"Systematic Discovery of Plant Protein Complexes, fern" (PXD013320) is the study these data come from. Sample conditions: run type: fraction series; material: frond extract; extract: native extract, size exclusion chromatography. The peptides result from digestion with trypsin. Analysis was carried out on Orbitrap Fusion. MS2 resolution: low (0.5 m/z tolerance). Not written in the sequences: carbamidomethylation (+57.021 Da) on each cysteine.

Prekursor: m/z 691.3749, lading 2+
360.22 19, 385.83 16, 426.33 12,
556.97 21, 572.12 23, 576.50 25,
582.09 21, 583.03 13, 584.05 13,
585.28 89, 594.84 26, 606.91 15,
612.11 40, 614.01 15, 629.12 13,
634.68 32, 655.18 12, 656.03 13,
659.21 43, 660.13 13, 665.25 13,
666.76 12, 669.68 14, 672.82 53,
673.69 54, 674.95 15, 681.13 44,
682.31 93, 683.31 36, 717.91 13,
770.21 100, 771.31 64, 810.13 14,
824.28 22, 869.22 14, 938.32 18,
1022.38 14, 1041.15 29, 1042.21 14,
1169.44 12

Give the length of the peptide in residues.
It contains 13 residues.

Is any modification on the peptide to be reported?
None.

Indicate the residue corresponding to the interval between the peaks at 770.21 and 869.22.
That is a gap of 99.01, so it matches valine (V) (residue mass 99.07).

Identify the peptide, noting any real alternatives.
IVQGDVPEAIANR
Est. probability: 99%

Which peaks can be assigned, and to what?
- 770.21: y(7)
- 682.31: precursor-H2O++
- 585.28: y(11)++
- 771.31: y(7) M+1
- 612.11: b(6)
- 634.68: y(12)++
- 1041.15: y(10)
- 360.22: y(3)
- 385.83: y(7)++
- 1042.21: y(10) M+1
- 869.22: y(8)
- 1022.38: b(10)
- 1169.44: y(11)
- 655.18: y(6)-H2O